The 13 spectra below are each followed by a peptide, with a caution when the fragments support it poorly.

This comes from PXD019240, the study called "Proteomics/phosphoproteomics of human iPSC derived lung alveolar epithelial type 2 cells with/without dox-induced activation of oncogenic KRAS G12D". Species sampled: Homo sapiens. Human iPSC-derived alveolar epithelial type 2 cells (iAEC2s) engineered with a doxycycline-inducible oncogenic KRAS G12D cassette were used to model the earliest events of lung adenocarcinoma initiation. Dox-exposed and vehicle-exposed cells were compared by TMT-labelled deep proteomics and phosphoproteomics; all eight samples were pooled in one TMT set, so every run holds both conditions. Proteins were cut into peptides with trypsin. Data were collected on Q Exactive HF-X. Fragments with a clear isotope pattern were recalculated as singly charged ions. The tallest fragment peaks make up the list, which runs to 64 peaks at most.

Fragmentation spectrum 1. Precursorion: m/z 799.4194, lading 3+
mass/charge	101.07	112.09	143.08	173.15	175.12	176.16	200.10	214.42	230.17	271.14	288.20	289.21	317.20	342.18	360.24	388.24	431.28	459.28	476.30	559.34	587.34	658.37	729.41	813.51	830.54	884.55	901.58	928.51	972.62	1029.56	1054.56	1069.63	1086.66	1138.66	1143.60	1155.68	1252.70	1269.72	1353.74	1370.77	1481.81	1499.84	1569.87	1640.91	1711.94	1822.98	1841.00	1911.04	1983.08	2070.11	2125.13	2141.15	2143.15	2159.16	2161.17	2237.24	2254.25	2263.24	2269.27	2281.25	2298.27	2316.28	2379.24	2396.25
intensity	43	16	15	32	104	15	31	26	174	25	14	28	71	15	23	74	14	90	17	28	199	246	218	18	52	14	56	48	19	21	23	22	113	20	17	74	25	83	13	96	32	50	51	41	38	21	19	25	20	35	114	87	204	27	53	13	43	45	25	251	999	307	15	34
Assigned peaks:
658.37,b5
729.41,b6
587.34,b4
230.17,intact tag
1086.66,y8
175.12,y1
1370.77,y11-H3PO4
459.28,b3
1269.72,y10-H3PO4
1155.68,y9-H3PO4
388.24,b2
317.20,b1
901.58,y6
830.54,y5
1569.87,y13-H3PO4
928.51,b8
101.07,imm. Q
1640.91,y14-H3PO4
1711.94,y15-H3PO4
2396.25,parent
200.10,int AAG
559.34,a4
289.21,a1
1911.04,y17-H3PO4
271.14,int AAQ
360.24,a2
1069.63,y8-NH3
1029.56,b9
972.62,y7
813.51,y5-NH3
1143.60,b10
112.09,imm. R-NH3
342.18,int AAQA
884.55,y6-NH3
431.28,a3
288.20,y2
Candidate: [+229.1629]-SAAQAAAQTNS[+79.9663]NAAGK[+229.1629]QLR
Confidence in the match: 99%
Elemental formula: C90[13C]8H169N30[15N]2O35P
Intensity explained: 47%
Precursor neutral mass: 2395.236 Da

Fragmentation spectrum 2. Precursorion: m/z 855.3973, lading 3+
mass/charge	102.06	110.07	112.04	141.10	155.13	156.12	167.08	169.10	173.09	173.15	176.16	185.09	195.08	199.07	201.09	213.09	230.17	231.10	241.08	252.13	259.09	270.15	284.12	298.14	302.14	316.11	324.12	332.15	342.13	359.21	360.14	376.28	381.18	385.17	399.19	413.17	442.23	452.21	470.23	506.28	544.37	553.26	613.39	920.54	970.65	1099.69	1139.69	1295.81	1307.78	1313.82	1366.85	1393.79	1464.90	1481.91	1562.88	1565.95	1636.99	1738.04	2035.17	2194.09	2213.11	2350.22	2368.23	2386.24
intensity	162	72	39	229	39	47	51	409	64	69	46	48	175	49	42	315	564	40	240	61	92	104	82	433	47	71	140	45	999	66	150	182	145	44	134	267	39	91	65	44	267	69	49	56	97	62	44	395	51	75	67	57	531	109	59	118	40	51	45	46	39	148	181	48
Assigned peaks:
230.17,intact tag
376.28,y1
102.06,imm. E
359.21,b1
506.28,b2
Candidate: [+229.1629]-EFVS[+79.9663]S[+79.9663]DESSSGENK[+229.1629]SK[+229.1629]
Confidence in the match: 20%
Competing matches: [+229.1629]-EFVS[+79.9663]SDES[+79.9663]SSGENK[+229.1629]SK[+229.1629] (5%)
These differ only in where the modification sits.
Precursor neutral mass: 2563.170 Da

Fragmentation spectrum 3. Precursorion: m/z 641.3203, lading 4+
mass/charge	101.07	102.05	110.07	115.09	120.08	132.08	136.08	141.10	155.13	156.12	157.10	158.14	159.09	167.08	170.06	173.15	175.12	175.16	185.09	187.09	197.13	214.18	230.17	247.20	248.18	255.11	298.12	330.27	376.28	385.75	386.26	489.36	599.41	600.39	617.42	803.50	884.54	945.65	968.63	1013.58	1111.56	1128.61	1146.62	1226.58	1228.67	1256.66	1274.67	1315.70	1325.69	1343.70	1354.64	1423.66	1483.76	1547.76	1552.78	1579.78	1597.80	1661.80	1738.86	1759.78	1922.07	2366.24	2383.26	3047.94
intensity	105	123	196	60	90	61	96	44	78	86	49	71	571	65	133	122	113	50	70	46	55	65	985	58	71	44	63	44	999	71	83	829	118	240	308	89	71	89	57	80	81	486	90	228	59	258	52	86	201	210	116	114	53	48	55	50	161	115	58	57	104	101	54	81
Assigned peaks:
376.28,y1
230.17,intact tag
489.36,y2
159.09,imm. W
1128.61,b6-H3PO4
617.42,y3
1256.66,b7-H3PO4
600.39,y3-NH3
1226.58,b6
1343.70,b8-H3PO4
102.05,imm. E
599.41,y3-H2O
1354.64,b7
1661.80,b11-H3PO4
1423.66,b8-H2O
101.07,imm. Q
803.50,y4
1111.56,b5
1013.58,b5-H3PO4
385.75,b3-H3PO4²⁺
884.54,b4-H3PO4
1759.78,b11
1547.76,b10-H3PO4
Candidate: [+229.1629]-NK[+229.1629]S[+79.9663]NEDQSM[+15.9949]GNWQIK[+229.1629]
Confidence in the match: 99%
Elemental formula: C97[13C]12H176N26[15N]3O37PS
Intensity explained: 66%
Precursor neutral mass: 2561.252 Da

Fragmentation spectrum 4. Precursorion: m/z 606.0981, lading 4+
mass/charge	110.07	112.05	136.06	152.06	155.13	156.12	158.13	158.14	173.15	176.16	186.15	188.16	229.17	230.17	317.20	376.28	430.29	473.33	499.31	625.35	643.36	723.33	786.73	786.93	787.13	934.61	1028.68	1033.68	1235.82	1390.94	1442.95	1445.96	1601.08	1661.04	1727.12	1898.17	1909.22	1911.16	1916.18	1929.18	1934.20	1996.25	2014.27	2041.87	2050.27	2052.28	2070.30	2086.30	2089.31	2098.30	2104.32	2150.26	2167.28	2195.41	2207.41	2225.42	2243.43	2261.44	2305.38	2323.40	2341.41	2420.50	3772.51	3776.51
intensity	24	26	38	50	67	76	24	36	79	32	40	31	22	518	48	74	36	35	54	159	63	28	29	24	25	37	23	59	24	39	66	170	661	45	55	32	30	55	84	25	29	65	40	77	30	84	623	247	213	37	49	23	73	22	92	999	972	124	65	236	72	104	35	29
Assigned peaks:
1601.08,y8
230.17,intact tag
376.28,y1
1033.68,y5
1727.12,y10-H3PO4
499.31,b3-H3PO4
317.20,b1
1390.94,y6
934.61,y4
430.29,b2
723.33,b5-H3PO4
Candidate: [+229.1629]-SLS[+79.9663]GS[+79.9663]PLK[+229.1629]VK[+229.1629]NSK[+229.1629]
Confidence in the match: 90%
Elemental formula: C90[13C]16H187N21[15N]4O33P2
Intensity explained: 22%
Precursor neutral mass: 2420.363 Da

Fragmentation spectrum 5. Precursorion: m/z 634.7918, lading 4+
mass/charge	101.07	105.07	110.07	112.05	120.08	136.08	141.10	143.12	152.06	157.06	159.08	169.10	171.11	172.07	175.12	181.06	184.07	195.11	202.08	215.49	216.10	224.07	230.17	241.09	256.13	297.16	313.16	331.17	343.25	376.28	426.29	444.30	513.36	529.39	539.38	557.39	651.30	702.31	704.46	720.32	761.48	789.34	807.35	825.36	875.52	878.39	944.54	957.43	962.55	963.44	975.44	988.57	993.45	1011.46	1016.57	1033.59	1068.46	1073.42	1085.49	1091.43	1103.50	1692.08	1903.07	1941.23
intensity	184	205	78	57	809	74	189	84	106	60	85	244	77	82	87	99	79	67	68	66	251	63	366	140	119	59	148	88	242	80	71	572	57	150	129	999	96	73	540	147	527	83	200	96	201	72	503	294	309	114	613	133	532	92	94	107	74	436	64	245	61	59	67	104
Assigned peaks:
557.39,b3
120.08,imm. F
444.30,b2
704.46,b4
761.48,b5
944.54,b7-H2O
230.17,intact tag
962.55,b7
216.10,int SQ
1091.43,y10-H3PO4
169.10,int PA
343.25,b1
875.52,b6
141.10,int PA-CO
101.07,imm. Q
529.39,a3
539.38,b3-H2O
256.13,int PAS
1033.59,b8
1016.57,b8-NH3
331.17,y3-H3PO4
175.12,y1
159.08,int SA
143.12,int AV-CO
172.07,int GN
184.07,int NS-H2O
110.07,imm. H
171.11,int AV
426.29,b2-H2O
202.08,int NS
297.16,int QPA
Candidate: [+229.1629]-LTIFGNSAVSQPASSS[+79.9663]NHSS[+79.9663]R
Confidence in the match: 20%
Competing matches: [+229.1629]-LTIFGNSAVSQPASSS[+79.9663]NHS[+79.9663]SR (20%); [+229.1629]-LTIFGNSAVSQPASS[+79.9663]SNHSS[+79.9663]R (10%); [+229.1629]-LTIFGNSAVSQPASS[+79.9663]SNHS[+79.9663]SR (10%)
These differ only in where the modification sits.
Precursor neutral mass: 2535.138 Da

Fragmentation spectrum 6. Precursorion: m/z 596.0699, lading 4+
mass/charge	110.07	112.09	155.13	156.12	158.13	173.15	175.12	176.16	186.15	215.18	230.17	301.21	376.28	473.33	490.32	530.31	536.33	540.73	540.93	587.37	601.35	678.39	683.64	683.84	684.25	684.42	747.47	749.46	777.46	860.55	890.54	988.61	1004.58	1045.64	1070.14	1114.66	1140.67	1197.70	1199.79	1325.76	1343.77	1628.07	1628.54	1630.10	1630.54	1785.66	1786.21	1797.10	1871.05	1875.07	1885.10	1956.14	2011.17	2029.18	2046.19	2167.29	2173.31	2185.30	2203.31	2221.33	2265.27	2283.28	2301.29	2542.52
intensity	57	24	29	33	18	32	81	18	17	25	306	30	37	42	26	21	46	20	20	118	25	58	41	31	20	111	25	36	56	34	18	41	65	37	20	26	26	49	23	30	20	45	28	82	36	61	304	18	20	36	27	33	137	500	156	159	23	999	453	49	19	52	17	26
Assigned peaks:
230.17,intact tag
175.12,y1
536.33,y7-H3PO4²⁺
988.61,y6
1045.64,b6
860.55,y5
301.21,b1
1114.66,b7-H3PO4
601.35,b4
747.47,y4
112.09,imm. R-NH3
530.31,b3
Candidate: [+229.1629]-ATQASK[+229.1629]S[+79.9663]T[+79.9663]QLK[+229.1629]TNR
Confidence in the match: 85%
Competing matches: [+229.1629]-ATQAS[+79.9663]K[+229.1629]ST[+79.9663]QLK[+229.1629]TNR (5%)
These differ only in where the modification sits.
Elemental formula: C86[13C]12H174N25[15N]3O35P2
Intensity explained: 14%
Precursor neutral mass: 2380.250 Da

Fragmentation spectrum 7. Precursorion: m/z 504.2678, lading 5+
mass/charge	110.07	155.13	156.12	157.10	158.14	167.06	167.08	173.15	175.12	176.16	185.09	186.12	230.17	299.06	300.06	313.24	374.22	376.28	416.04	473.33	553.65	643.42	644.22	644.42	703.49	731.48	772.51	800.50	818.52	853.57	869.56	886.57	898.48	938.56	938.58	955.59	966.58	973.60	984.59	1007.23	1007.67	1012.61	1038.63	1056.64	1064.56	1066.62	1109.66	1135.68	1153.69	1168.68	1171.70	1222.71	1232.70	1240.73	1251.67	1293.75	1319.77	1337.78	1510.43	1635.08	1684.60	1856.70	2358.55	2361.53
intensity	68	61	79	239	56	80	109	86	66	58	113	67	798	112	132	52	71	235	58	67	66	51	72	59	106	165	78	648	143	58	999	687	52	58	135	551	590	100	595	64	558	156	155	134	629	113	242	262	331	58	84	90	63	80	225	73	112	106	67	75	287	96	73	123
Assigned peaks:
230.17,intact tag
886.57,y6
800.50,b4-H2O
1064.56,b6-H2O
984.59,b6-H3PO4
955.59,y7-H3PO4
1153.69,y9-H3PO4
376.28,y1
1251.67,y9
731.48,b3
818.52,b4
1056.64,y8-H3PO4
1337.78,y11-H3PO4
703.49,a3
1240.73,y10-H3PO4
374.22,b2
1168.68,b8-H3PO4
Candidate: [+229.1629]-SGK[+229.1629]SPS[+79.9663]PSPTS[+79.9663]PGSLRK[+229.1629]
Confidence in the match: 45%
Competing matches: [+229.1629]-SGK[+229.1629]S[+79.9663]PSPSPTS[+79.9663]PGSLRK[+229.1629] (30%); [+229.1629]-SGK[+229.1629]SPS[+79.9663]PSPT[+79.9663]SPGSLRK[+229.1629] (15%); [+229.1629]-SGK[+229.1629]S[+79.9663]PSPSPT[+79.9663]SPGSLRK[+229.1629] (10%)
These differ only in where the modification sits.
Precursor neutral mass: 2516.303 Da

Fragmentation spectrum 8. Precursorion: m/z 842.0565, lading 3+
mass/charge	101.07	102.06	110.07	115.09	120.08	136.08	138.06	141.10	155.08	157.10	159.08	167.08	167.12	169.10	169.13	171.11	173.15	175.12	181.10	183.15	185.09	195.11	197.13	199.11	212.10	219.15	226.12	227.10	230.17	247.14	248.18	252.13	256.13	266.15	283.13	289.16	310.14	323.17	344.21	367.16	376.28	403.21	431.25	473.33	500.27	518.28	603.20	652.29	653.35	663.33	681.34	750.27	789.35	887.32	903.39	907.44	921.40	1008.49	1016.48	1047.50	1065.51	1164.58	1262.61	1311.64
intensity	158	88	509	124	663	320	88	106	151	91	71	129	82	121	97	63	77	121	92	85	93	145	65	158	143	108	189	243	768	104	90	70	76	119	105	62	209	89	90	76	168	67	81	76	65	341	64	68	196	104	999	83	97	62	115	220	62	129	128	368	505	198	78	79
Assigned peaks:
681.34,b4
230.17,intact tag
120.08,imm. F
110.07,imm. H
1065.51,b8
1047.50,b8-H2O
518.28,b3
136.08,imm. Y
227.10,int PE
907.44,b6
1164.58,b9
653.35,a4
199.11,int PE-CO
1008.49,b7
1016.48,y8-H3PO4
903.39,y7-H3PO4
219.15,int VF-CO
663.33,b4-H2O
247.14,int VF
789.35,y6-H3PO4
157.10,int GV
344.21,b1
102.06,imm. E
750.27,y5
431.25,b2
1311.64,b10
1262.61,y10-H3PO4
159.08,int TG
652.29,y5-H3PO4
500.27,b3-H2O
603.20,y4
887.32,y6
Candidate: [+229.1629]-NSSYPETGVFVINHFT[+79.9663]C[+57.0215]RS
Confidence in the match: 70%
Competing matches: [+229.1629]-NSSYPETGVFVINHFTC[+57.0215]RS[+79.9663] (30%)
These differ only in where the modification sits.
Precursor neutral mass: 2523.148 Da

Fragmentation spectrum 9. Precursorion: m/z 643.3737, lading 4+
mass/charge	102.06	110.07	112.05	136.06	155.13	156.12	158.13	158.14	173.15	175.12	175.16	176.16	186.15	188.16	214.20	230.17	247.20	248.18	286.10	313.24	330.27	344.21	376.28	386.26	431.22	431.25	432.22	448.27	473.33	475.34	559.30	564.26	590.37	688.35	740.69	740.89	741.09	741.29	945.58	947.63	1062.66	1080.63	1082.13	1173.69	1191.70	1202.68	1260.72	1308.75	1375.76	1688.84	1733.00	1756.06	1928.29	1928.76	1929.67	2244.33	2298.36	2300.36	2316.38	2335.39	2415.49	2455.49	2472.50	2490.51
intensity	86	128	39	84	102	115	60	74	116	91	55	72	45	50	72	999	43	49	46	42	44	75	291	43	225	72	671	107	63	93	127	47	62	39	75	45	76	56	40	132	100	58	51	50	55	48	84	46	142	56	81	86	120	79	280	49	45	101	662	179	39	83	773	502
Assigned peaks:
230.17,intact tag
376.28,y1
102.06,imm. E
1756.06,b9-H3PO4
1202.68,b6
945.58,b4
Candidate: [+229.1629]-TQEK[+229.1629]EQIK[+229.1629]T[+79.9663]LNNK[+229.1629]
Confidence in the match: 80%
Competing matches: [+229.1629]-T[+79.9663]QEK[+229.1629]EQIK[+229.1629]TLNNK[+229.1629] (5%)
These differ only in where the modification sits.
Precursor neutral mass: 2569.466 Da

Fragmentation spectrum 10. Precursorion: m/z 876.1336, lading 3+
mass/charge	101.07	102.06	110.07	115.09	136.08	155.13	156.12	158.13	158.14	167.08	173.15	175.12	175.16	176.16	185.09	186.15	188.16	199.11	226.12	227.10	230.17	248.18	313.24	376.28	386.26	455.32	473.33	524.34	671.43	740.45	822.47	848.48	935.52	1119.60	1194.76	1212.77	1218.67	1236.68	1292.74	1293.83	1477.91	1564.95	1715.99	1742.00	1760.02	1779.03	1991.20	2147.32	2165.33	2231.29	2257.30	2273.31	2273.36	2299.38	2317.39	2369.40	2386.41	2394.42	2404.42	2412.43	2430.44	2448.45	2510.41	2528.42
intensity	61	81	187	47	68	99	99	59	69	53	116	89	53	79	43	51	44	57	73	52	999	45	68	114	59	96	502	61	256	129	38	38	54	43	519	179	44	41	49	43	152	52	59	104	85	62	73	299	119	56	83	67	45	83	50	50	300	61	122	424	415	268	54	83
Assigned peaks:
230.17,intact tag
1194.76,y7-H3PO4
473.33,y2
2147.32,y14-H3PO4
671.43,y4
1477.91,y10-H3PO4
740.45,y5-H3PO4
376.28,y1
455.32,y2-H2O
101.07,imm. Q
1564.95,y11-H3PO4
1292.74,y7
1293.83,y8-H3PO4
1236.68,b10-H3PO4
Candidate: [+42.0106]-ATS[+79.9663]PQK[+229.1629]SPSVPK[+229.1629]S[+79.9663]PTPK[+229.1629]
Confidence in the match: 80%
Competing matches: [+42.0106]-AT[+79.9663]SPQK[+229.1629]SPSVPK[+229.1629]S[+79.9663]PTPK[+229.1629] (10%); [+42.0106]-ATSPQK[+229.1629]S[+79.9663]PSVPK[+229.1629]S[+79.9663]PTPK[+229.1629] (5%)
These differ only in where the modification sits.
Precursor neutral mass: 2625.379 Da

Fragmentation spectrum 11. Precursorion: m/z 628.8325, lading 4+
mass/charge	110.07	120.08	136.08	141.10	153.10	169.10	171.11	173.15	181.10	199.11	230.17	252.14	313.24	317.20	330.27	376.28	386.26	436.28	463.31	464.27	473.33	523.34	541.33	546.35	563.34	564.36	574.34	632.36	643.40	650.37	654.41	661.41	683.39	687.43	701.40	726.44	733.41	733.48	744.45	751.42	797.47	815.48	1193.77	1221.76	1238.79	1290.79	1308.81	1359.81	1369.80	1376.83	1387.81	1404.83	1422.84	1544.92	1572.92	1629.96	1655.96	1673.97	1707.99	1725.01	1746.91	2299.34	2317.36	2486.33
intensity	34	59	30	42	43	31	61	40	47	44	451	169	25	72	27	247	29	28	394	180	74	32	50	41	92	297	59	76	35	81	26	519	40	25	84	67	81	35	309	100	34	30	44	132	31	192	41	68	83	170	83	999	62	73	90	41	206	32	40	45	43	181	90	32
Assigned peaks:
1404.83,b9-H3PO4
661.41,y4
230.17,intact tag
463.31,y2
744.45,y5-H3PO4
564.36,y3
376.28,y1
1290.79,b8-H3PO4
464.27,b2
1221.76,b7
751.42,b5
563.34,b3
1572.92,b11-H3PO4
733.41,b5-H2O
650.37,b4
632.36,b4-H2O
317.20,b1
171.11,int PT-CO
120.08,imm. F
181.10,int PT-H2O
1193.77,a7
199.11,int PT
141.10,int PA-CO
546.35,y3-H2O
643.40,y4-H2O
169.10,int PA
815.48,y6-H3PO4
436.28,a2
Candidate: [+229.1629]-SFVSTLK[+229.1629]S[+79.9663]NPAT[+79.9663]PTSK[+229.1629]
Confidence in the match: 98%
Elemental formula: C97[13C]12H183N22[15N]3O37P2
Intensity explained: 68%
Precursor neutral mass: 2511.301 Da

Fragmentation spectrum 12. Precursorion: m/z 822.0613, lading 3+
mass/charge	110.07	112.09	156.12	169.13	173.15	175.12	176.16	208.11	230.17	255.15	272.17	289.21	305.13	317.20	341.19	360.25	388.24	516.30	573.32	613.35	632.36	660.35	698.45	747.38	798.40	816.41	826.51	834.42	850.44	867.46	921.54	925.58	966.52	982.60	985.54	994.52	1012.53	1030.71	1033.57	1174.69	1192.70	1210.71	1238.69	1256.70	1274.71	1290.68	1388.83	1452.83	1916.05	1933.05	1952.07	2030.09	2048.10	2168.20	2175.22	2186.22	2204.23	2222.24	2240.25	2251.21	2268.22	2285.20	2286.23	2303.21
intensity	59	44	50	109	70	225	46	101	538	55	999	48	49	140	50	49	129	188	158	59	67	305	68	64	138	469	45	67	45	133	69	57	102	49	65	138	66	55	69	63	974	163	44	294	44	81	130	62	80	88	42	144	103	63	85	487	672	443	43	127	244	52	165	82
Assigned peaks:
272.17,y2
230.17,intact tag
816.41,b7-H3PO4
660.35,b5
1256.70,y9-H3PO4
175.12,y1
516.30,b3
573.32,b4
317.20,b1
388.24,b2
1290.68,y9-CH4SO
698.45,y4-H3PO4
632.36,a5
1012.53,b9-H3PO4
747.38,b6
1452.83,y11-H3PO4
925.58,y6-H3PO4
255.15,y2-NH3
341.19,y3-H3PO4
360.25,a2
289.21,a1
826.51,y5-H3PO4
112.09,imm. R-NH3
Candidate: [+229.1629]-SAQGSSS[+79.9663]PVPSM[+15.9949]VQK[+229.1629]S[+79.9663]PR
Confidence in the match: 95%
Elemental formula: C91[13C]8H170N26[15N]2O38P2S
Intensity explained: 42%
Precursor neutral mass: 2463.162 Da

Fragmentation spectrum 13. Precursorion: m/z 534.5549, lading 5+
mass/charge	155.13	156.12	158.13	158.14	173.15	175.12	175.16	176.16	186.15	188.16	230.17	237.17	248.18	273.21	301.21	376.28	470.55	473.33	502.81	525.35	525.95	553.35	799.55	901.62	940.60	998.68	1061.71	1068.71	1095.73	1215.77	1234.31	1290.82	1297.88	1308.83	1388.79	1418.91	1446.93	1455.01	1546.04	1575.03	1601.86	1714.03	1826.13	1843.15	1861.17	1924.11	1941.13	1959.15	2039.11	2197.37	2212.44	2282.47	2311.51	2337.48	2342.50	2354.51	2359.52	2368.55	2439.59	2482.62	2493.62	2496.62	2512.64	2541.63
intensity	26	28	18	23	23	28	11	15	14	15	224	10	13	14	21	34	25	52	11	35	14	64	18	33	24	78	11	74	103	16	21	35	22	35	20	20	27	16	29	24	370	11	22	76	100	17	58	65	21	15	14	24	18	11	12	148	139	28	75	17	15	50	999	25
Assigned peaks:
230.17,intact tag
1095.73,y6
998.68,y5
525.35,b9³⁺
376.28,y1
901.62,y4
2368.55,y14
301.21,b1
273.21,a1
Candidate: [+229.1629]-AVVSK[+229.1629]ATTK[+229.1629]PPPAK[+229.1629]K[+229.1629]
Confidence in the match: 90%
Elemental formula: C109[13C]20H223N24[15N]5O29
Intensity explained: 16%
Precursor neutral mass: 2667.738 Da